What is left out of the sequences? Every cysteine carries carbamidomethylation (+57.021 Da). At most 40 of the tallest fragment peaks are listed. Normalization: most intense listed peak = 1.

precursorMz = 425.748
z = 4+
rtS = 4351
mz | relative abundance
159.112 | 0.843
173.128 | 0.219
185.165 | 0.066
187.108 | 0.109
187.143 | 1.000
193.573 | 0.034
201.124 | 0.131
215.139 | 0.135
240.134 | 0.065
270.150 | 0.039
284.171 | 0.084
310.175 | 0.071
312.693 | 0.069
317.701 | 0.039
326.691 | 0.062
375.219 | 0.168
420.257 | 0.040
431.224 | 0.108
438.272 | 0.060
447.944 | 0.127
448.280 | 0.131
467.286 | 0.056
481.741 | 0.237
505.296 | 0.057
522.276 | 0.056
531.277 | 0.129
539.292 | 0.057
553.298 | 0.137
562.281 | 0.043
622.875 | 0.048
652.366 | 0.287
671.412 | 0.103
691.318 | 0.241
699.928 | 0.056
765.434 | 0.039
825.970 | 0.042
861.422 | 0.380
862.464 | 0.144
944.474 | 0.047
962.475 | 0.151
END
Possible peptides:
1. SVDGPIRLPIVDKYK, probability 99%
Mods: none; Observed mass: 1698.963 Da
Fragment annotation: 159.112 = a2, 187.108 = b2, 310.175 = y2, 326.691 = y5^2+, 438.272 = y3, 447.944 = y11^3+, 448.280 = y11^3+ 13C, 505.296 = y13^3+, 553.298 = y4, 652.366 = y5, 671.412 = y11^2+, 699.928 = y12^2+

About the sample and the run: The sample was prepared from Cricetulus griseus. Cells were lysed in RIPA buffer with sonication, then digested with trypsin by semi-automated SP3. Peptides were separated by nano C18 reversed-phase LC with a 150 min gradient and analysed by Orbitrap DDA (top 20 HCD) in positive mode. Sample details: strain: CHO-K1 (monoclonal antibody producing); material: cells; medium: SFM-II; treatment: temperature shift to 31 °C. The peptides result from digestion with trypsin. Instrument: Orbitrap Eclipse; fragmentation: HCD.